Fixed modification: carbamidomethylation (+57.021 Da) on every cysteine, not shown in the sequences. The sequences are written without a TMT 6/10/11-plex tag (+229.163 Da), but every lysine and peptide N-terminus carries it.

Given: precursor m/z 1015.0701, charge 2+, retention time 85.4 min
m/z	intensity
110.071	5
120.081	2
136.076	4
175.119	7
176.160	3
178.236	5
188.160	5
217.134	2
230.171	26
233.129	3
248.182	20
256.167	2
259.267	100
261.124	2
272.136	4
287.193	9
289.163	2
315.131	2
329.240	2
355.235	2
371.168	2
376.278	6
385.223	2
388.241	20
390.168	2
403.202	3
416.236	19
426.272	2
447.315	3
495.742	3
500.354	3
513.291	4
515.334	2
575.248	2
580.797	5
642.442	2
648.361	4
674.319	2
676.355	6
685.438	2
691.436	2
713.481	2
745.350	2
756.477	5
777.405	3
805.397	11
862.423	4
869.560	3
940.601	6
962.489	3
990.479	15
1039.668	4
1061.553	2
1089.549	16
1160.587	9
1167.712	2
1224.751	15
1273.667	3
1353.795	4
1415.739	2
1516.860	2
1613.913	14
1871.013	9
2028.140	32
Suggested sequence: GEPYEGQVAIAAVILNR
Confidence: almost certain
Mods: only the fixed ones | Calculated mass: 2028.1207 Da | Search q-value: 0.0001 | From protein: Spore cortex-lytic enzyme (sleB, P50739)
Fragment matches:
136.076	Y immonium
175.119	y1
230.171	tag ion
233.129	int PY-CO
256.167	int AIA
261.124	int PY
272.136	y2-NH3
287.193	b1
289.163	y2
315.131	int EGQ
355.235	int VAIA
385.223	y3-NH3
388.241	a2
390.168	int EPY
416.236	b2
513.291	b3
515.334	y4
575.248	int PYEGQ
648.361	a4
674.319	int PYEGQV
676.355	b4
685.438	y6
756.477	y7
777.405	a5
805.397	b5
862.423	b6
869.560	y8
940.601	y9
962.489	a7
990.479	b7
1039.668	y10
1061.553	a8
1089.549	b8
1160.587	b9
1224.751	y12
1273.667	b10
1353.795	y13
1415.739	b12
1516.860	y14
1613.913	y15

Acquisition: The sample derives from Bacillus subtilis PY79. Sample details: strain: PY79; material: mature spores; extract: high pH reversed-phase peptide fraction; fraction: 6. The sample was digested using trypsin. The instrument used was Orbitrap Fusion.